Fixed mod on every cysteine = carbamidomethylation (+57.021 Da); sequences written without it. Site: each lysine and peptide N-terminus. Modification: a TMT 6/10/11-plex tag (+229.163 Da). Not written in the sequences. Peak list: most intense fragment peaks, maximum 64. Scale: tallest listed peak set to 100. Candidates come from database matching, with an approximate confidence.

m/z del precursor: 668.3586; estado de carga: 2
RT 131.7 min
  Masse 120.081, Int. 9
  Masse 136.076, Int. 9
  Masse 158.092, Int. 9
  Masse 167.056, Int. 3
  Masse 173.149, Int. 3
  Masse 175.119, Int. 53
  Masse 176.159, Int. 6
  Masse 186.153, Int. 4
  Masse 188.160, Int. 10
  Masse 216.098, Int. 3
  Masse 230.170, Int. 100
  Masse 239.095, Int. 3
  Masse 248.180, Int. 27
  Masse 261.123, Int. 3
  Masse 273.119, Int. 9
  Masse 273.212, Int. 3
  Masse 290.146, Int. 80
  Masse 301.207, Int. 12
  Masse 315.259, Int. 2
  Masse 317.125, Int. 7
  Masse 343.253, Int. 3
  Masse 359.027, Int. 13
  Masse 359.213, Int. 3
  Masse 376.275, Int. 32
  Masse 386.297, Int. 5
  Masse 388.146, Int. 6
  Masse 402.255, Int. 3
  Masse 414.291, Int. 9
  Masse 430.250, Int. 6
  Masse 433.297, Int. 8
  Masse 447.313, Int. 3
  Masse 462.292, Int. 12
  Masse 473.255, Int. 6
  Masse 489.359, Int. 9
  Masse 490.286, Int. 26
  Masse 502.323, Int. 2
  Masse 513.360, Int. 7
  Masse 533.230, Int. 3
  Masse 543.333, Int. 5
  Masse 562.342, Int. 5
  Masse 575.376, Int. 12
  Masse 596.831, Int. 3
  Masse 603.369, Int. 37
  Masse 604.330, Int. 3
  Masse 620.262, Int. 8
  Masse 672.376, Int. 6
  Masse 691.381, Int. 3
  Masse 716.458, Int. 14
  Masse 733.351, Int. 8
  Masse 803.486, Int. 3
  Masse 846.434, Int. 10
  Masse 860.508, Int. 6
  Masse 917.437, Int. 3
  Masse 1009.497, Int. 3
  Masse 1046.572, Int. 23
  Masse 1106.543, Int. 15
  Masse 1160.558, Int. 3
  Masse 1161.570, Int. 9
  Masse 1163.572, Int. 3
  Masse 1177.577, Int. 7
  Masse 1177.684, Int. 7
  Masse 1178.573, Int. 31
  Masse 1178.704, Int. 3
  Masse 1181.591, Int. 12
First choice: PYLISGADDR (confidence 99%)
Molecular formula: C56[13C]4H95N14[15N]O19
Precursor error: -0.5 ppm
Matched intensity: 58%
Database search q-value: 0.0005
Protein: Coatomer subunit beta' (COPB2, P35606)
Protein positions: 200-209
Measured neutral mass: 1334.703 Da
Assignments: Y immonium (136.08), y1-NH3 (158.09), y1 (175.12), internal-SGA (216.10), cleaved tag (230.17), y2-NH3 (273.12), y2 (290.15), y3-NH3 (388.15), a2 (462.29), b2 (490.29), y5 (533.23), a3 (575.38), b3 (603.37), y6 (620.26), b4 (716.46), y7 (733.35), b5 (803.49), y8 (846.43), b6 (860.51), y9 (1009.50), b8 (1046.57)

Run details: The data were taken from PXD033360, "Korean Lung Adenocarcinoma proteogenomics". The biological material was derived from Homo sapiens. The sample: material: lung tissue; clinical group: never-smoker lung adenocarcinoma without EGFR or ALK alteration; extract: tryptic peptides, high-pH reversed-phase fraction, global proteome; fraction: 22. The protein sample was treated with trypsin for digestion. MS instrument: Q Exactive | fragmentation: HCD.